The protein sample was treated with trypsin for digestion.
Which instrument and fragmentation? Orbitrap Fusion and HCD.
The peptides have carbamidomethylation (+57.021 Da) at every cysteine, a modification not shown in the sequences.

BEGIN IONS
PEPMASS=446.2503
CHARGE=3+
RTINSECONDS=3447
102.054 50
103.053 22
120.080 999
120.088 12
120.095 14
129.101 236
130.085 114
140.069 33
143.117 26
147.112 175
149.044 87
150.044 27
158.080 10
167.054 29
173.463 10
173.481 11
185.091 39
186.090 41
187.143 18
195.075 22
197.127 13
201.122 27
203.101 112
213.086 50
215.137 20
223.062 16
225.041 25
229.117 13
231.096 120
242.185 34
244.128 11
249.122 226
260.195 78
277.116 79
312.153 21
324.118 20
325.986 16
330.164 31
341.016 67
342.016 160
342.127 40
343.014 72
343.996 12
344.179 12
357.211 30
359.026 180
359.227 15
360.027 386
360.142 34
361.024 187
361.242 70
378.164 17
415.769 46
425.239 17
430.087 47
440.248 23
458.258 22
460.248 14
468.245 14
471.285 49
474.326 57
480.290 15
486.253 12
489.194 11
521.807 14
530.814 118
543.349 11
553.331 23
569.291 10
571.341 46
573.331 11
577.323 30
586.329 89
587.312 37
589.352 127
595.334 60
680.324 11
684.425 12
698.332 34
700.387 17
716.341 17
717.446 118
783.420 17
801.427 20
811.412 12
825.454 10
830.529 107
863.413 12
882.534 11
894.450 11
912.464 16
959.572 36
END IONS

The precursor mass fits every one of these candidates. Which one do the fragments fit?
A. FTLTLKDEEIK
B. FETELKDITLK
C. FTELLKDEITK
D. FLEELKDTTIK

Answer: B
The counts of b and y ions that match are 4 for A, 16 for B, 7 for C and 5 for D.

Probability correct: 0.99
Labelled peaks:
mz,ion
102.054,E immonium
120.080,F immonium
129.101,y1-H2O
130.085,y1-NH3
147.112,y1
187.143,int(IT-CO)
197.127,int(IT-H2O)
201.122,int(DI-CO)
203.101,int(ET-CO)
213.086,int(ET-H2O)
215.137,int(IT)
229.117,int(DI)
231.096,int(ET)
242.185,y2-H2O
244.128,int(KD)
249.122,a2
260.195,y2
277.116,b2
312.153,int(DIT-H2O)
330.164,int(DIT)
344.179,int(TEL)
357.211,int(LKD)
359.227,y6^2+
361.242,y3
378.164,b3
415.769,y7^2+
440.248,parent-H2O^3+
458.258,int(KDIT)
471.285,y8-H2O^2+
474.326,y4
480.290,y8^2+
486.253,int(ELKD)
489.194,b4-H2O
521.807,y9-H2O^2+
530.814,y9^2+
571.341,y5-H2O
586.329,y10-H2O^2+
589.352,y5
595.334,y10^2+
717.446,y6
830.529,y7
863.413,b7
959.572,y8